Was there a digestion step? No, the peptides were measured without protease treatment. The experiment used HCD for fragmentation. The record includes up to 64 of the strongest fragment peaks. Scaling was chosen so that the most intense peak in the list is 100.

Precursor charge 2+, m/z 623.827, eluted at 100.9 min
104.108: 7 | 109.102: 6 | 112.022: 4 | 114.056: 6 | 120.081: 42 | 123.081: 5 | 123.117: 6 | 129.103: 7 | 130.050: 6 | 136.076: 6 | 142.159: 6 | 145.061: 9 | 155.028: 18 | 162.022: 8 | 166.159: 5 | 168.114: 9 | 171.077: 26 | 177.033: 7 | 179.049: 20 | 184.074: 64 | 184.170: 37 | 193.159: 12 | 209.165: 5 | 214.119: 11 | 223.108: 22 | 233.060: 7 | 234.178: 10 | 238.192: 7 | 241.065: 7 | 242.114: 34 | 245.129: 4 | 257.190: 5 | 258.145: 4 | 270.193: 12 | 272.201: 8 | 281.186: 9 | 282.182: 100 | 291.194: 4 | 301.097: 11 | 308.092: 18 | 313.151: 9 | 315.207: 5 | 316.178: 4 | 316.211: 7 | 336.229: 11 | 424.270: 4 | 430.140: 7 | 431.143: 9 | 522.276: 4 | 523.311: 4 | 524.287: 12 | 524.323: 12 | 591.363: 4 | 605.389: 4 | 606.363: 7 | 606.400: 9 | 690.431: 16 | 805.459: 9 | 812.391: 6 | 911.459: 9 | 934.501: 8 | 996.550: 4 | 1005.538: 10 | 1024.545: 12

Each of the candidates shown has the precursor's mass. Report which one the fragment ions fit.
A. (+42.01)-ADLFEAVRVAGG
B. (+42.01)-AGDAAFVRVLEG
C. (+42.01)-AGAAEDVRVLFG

C. The b and y ion matches total 2 for A, 2 for B and 13 for C.

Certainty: confident, 99%
Ion assignments:
  114.056 b1+
  120.081 F immonium
  171.077 b2+
  214.119 a3+
  223.108 y2+
  242.114 b3+
  313.151 b4+
  591.363 y5+
  690.431 y6+
  805.459 y7+
  812.391 b8+
  911.459 b9+
  934.501 y8+
  996.550 a10+
  1005.538 y9+
  1024.545 b10+